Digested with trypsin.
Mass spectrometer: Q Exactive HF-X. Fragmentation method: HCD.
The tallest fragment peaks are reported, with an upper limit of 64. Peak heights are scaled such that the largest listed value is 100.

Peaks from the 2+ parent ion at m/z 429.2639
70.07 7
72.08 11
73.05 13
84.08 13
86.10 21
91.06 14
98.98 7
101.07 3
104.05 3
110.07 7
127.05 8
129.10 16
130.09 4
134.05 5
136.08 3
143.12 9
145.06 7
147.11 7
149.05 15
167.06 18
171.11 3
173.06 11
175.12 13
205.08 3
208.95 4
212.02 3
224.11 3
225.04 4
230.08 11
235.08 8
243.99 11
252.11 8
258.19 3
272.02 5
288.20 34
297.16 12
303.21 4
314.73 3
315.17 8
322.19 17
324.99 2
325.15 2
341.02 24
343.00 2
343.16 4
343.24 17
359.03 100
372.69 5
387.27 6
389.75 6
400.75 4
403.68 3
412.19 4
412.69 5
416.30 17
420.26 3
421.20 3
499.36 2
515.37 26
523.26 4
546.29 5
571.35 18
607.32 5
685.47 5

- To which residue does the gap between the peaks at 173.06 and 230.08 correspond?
  For a gap of 57.02, the match is glycine (G), with residue mass 57.02.

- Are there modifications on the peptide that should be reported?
  No.

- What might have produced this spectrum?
  GDGLVLRK
Confidence: 99%

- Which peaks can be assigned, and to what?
  72.08 immonium V, 84.08 immonium K-NH3, 86.10 immonium L/I, 129.10 y1-H2O, 130.09 y1-NH3, 145.06 a2, 147.11 y1, 173.06 b2, 230.08 b3, 258.19 y4²⁺, 303.21 y2, 314.73 y5²⁺, 315.17 a4, 325.15 b4-H2O, 343.16 b4, 343.24 y6²⁺, 400.75 y7²⁺, 416.30 y3, 420.26 precursor-H2O²⁺, 515.37 y4, 685.47 y6

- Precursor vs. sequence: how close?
  The expected m/z is 429.2638, making the error +0.2 ppm.

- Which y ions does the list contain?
  y1, y2, y3, y4, y5, y6 and y7.

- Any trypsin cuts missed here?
  1 missed, following R7.